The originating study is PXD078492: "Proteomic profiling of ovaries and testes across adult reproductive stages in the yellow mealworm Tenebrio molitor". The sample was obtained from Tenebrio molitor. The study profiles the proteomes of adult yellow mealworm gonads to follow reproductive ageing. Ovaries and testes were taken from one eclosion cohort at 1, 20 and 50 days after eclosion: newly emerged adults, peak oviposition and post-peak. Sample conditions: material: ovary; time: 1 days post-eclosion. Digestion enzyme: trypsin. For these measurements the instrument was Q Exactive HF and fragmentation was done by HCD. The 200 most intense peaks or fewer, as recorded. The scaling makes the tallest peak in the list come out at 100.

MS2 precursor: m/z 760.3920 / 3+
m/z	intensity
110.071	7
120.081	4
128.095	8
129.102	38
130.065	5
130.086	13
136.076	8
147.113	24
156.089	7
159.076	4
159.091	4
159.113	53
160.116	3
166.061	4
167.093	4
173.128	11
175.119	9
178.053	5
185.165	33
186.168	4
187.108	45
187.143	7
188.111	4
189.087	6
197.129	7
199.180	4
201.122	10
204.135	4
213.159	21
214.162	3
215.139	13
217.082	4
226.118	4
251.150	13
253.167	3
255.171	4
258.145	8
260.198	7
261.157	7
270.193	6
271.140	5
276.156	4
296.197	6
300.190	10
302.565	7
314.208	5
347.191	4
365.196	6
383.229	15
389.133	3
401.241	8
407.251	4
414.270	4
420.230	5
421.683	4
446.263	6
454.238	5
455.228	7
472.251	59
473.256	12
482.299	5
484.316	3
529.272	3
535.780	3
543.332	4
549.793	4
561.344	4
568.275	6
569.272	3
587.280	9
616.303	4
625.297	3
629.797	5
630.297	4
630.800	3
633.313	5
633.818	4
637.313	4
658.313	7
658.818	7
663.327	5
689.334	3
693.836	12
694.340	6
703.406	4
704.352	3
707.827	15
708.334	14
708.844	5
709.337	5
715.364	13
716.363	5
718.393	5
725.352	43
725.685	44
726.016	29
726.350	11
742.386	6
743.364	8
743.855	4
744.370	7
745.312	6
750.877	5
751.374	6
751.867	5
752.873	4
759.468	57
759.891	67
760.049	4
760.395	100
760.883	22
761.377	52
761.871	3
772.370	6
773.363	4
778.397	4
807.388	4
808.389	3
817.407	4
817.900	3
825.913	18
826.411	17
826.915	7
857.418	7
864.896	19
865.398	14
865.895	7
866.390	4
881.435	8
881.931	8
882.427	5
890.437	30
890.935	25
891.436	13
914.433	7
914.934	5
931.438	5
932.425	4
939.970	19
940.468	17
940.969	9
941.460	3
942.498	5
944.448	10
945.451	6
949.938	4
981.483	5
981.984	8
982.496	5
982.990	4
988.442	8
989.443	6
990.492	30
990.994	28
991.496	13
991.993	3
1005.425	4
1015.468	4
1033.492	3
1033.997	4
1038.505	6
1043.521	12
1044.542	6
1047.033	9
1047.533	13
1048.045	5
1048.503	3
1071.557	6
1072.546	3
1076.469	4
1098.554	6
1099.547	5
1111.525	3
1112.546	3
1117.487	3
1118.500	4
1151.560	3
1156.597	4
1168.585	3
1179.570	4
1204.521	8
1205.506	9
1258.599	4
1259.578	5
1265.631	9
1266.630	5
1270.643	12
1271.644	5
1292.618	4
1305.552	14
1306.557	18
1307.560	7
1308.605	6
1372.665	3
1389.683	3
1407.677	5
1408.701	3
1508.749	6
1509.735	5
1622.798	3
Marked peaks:
ion	m/z
y1+	147.113
y2+	204.135
y3+	261.157
y5+	472.251
y6+	587.280
y7+	715.364
y9+	942.498
y10+	1071.557
y11+	1265.631
y11++	633.313
y15++	825.913
y16++	890.437
y17++	939.970
y18++	990.492
y19++	1047.033
b2+	187.108
b3+	300.190
b4+	401.241
b19++	1038.505
y1-H2O+	129.102
y1-NH3+	130.086
y5-NH3+	455.228
y15-NH3++	817.407
y16-H2O++	881.435
y17-NH3++	931.438
y18-H2O++	981.483
y18-NH3++	981.984
b4-H2O+	383.229
b5-H2O+	482.299
a2+	159.113
parent+++	760.395
internal TV-CO	173.128
internal VI-CO	185.165
internal IT-CO	187.143
internal IT-H2O	197.129
internal TV	201.122
internal VI	213.159
internal IT	215.139
internal VIT-H2O	296.197
internal VIT	314.208
imm. H	110.071
a2+ isotope	160.116
internal VI-CO isotope	186.168
b2+ isotope	188.111
internal VI isotope	214.162
y5+ isotope	473.256
y11++ isotope	633.818
y7+ isotope	716.363
y15++ isotope	826.411
y15++ 2nd isotope	826.915
y16-H2O++ isotope	881.931
y16-H2O++ 2nd isotope	882.427
y16++ isotope	890.935
y16++ 2nd isotope	891.436
y17++ isotope	940.468
y17++ 2nd isotope	940.969
y18++ isotope	990.994
y18++ 2nd isotope	991.496
y18++ 3rd isotope	991.993
y19++ isotope	1047.533
y11+ isotope	1266.630
Suggested sequence: SVITVEGNTLH[+57.0215]EVQKDPNGGK
Conf.: fairly confident, 85%
Also possible: SVITVEGNTLHE[+57.0215]VQKDPNGGK [doubtful, 5%]
Too few site-determining ions to place the modification firmly.
Modifications: carbamidomethylation on H11
Calculated mass: 2278.1553 Da
Matched intensity: 46%
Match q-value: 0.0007
Source protein: Fatty acid-binding protein, muscle (GEV33_010106, A0A8J6HDJ3)
Location: 85-105
Taxon: Tenebrio molitor
Observed mass: 2278.154 Da
Stretches of unproven order: S1-V2, G7-L10, V13-Q14, P17-N18